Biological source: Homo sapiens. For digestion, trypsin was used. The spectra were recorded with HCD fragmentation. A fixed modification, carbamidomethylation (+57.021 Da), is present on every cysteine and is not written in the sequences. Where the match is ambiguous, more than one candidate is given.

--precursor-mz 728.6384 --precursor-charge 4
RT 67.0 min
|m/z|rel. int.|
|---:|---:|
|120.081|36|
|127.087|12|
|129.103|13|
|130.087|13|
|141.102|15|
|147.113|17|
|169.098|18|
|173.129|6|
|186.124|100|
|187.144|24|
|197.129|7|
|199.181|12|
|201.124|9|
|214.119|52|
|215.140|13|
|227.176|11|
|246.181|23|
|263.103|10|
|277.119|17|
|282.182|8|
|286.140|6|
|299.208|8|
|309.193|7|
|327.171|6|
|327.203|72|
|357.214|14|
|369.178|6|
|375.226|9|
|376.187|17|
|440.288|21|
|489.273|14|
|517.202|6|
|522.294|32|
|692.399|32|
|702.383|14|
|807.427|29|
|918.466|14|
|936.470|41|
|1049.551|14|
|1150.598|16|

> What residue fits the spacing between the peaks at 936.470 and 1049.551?
Here the gap is 113.081, a match for leucine or isoleucine (L/I) with its residue mass of 113.084.

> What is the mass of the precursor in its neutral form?
2910.524 Da, i.e. (m/z − 1.00728) × 4.

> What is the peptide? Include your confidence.
NVLIFDLGGGTFDVSILTIEDGIFEVK
Match probability: 99%

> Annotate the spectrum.
mz,ion
120.081,F immonium
129.103,y(1)-H2O
130.087,y(1)-NH3
147.113,y(1)
173.129,internal-SI-CO
186.124,a(2)
187.144,internal-LT-CO
197.129,internal-LT-H2O
199.181,internal-LI-CO
201.124,internal-SI
214.119,b(2)
215.140,internal-LT
227.176,internal-LI
246.181,y(2)
263.103,internal-FD
277.119,internal-FE
286.140,internal-DLG
299.208,a(3)
309.193,b(3)-H2O
327.203,b(3)
357.214,y(3)-H2O
375.226,y(3)
376.187,internal-IFD
440.288,b(4)
489.273,internal-LIFD
522.294,y(4)
692.399,y(6)
702.383,b(6)
807.427,y(7)
918.466,y(8)-H2O
936.470,y(8)
1049.551,y(9)
1150.598,y(10)

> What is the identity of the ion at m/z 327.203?
Peak at m/z 327.203, assigned b(3): the first 3 residues (NVL), charge 1+.

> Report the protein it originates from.
Heat shock-related 70 kDa protein 2 (HSPA2, P54652), residues 197 to 223 (shared; other genes: 1).